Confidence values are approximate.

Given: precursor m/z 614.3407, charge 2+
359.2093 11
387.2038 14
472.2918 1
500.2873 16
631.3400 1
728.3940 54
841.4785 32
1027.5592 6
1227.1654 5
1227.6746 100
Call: K[Lactyl]WLPELVDR
Probability correct: 90%
Other possibilities: none close
Elemental formula: C57H90N14O16
Calculated monoisotopic mass: 1226.6659 Da
Matched intensity: 98%
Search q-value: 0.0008
Observed mass: 1226.667 Da
Order taken from the database: E5-R9
Peak identities: a2 359.21, b2 387.20, a3 472.29, b3 500.29, y5 631.34, y6 728.39, y7 841.48, y8 1027.56, precursor 1227.67

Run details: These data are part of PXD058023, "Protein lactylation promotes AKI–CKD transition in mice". The origin of the sample is Mus musculus. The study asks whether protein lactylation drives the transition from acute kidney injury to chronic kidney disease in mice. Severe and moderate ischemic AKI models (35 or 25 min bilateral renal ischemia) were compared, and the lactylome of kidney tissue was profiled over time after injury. Conditions of this sample: material: kidney. Peptides were produced with trypsin as the protease. The mass spectrometer was timsTOF Pro. Fragments with a clear isotope pattern were recalculated as singly charged ions.